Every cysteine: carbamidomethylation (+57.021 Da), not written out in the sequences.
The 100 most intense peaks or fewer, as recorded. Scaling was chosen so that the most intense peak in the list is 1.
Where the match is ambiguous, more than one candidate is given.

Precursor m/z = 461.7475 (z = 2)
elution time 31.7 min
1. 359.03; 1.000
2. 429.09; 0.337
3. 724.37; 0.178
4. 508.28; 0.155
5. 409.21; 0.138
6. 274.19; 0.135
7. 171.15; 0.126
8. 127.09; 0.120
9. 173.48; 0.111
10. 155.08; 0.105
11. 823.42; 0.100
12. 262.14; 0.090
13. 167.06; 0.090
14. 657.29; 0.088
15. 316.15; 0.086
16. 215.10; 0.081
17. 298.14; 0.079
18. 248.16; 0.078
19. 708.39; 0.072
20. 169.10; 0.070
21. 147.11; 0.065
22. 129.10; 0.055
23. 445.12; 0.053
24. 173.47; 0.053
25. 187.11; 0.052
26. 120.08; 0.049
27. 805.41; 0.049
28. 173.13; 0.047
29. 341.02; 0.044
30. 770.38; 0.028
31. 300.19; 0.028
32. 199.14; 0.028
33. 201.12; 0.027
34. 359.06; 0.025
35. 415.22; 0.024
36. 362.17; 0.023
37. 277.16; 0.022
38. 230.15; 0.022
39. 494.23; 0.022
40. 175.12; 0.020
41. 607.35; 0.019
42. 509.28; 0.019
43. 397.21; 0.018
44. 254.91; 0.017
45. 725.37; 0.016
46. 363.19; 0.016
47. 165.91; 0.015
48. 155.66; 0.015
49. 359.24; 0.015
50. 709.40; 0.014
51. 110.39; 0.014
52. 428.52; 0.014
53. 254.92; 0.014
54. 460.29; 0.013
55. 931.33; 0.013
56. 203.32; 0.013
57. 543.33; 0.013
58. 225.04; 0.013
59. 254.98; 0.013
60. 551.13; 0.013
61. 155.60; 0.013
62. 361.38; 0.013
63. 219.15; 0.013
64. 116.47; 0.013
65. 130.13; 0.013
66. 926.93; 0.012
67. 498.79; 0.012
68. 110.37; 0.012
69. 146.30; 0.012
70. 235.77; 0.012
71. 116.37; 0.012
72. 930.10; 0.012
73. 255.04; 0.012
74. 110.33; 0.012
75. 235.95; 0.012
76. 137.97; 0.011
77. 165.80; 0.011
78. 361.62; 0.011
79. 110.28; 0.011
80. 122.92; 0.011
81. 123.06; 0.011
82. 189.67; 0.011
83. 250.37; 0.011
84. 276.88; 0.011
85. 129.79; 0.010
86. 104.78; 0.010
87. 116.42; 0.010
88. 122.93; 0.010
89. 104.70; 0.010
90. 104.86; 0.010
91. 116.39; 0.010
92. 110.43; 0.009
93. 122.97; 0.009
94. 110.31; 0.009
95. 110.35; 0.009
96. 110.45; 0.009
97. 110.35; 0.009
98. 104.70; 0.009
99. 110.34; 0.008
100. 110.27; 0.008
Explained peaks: y1 +K = 147.11; y2 +D = 262.14; y3 +F = 409.21; y4 +V = 508.28; y5 +V = 607.35; y6 +T = 708.39; y7 +D = 823.42; b2 +VD = 215.10; b3 +T = 316.15; b4 +V = 415.22; y1-H2O = 129.10; y7-H2O = 805.41; b3-H2O = 298.14; b4-H2O = 397.21; a2 = 187.11; int(TVV) = 300.19; int(VFD) = 362.17; Imm-F = 120.08; y4 isotope = 509.28; y6 isotope = 709.40
Possible peptides:
- VDTVVFDK	0.99
Formula: C42H67N9O14; Bonds covered: 7 of 7; Taxon: Nitratidesulfovibrio vulgaris
Looks chimeric with: GPIYMDTK, charge 2, m/z 462.73; its peaks: b2 = 155.08; y2 = 248.16; y3 = 363.19; y4 = 494.23; y5 = 657.29; y6 = 770.38

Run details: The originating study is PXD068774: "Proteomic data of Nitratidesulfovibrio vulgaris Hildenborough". The sample under study is from Nitratidesulfovibrio vulgaris str. Hildenborough. Recorded for this sample: strain: Hildenborough DSM 644; material: whole cell pellet; treatment: no sulfamethoxazole; dose: 0 µM; medium: hydrogen, acetate, sulfate; time: day 31, late stationary phase; extract: tryptic digest of crude extract. enzyme=trypsin. Spectra were recorded on Orbitrap Fusion using HCD fragmentation.